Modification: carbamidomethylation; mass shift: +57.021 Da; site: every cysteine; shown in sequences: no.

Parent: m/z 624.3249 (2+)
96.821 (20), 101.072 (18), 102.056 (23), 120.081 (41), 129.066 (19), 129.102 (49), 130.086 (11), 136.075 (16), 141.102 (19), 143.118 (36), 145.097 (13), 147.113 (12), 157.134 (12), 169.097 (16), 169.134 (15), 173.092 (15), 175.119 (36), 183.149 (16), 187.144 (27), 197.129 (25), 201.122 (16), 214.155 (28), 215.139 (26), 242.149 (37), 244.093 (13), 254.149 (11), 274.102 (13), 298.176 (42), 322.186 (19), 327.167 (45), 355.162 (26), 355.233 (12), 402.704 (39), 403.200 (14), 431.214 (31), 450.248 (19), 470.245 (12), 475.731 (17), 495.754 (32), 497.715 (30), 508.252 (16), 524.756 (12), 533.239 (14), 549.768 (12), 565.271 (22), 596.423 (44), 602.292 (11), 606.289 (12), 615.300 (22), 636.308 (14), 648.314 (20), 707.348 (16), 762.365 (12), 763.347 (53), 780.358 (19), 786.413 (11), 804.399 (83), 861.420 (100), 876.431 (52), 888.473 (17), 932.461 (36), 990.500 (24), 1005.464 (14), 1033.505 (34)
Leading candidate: LTTAGPAADFQR
Chance of being right: 0.99
Calculated mass: 1246.6306 Da
Mass error: +3.7 ppm
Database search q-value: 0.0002
Observed mass: 1246.635 Da
Order not shown by the fragments: L1-T2, F10-Q11
Peak labels: 175.119 is y1; 450.248 is y3; 565.271 is y4; 636.308 is y5; 707.348 is y6; 804.399 is y7; 402.704 is y7²⁺; 861.420 is y8; 431.214 is y8²⁺; 932.461 is y9; 1033.505 is y10; 215.139 is b2; 508.252 is y10-H2O²⁺; 197.129 is b2-H2O; 298.176 is b3-H2O; 187.144 is a2; 327.167 is int TAGP; 355.162 is int PAAD; 101.072 is imm(Q); 120.081 is imm(F)

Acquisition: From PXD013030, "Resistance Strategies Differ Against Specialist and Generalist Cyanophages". Experimental condition: organism: Synechococcus; treatment: uninfected. Enzyme: trypsin. Mass spectrometer: Q Exactive. Fragmentation method: HCD.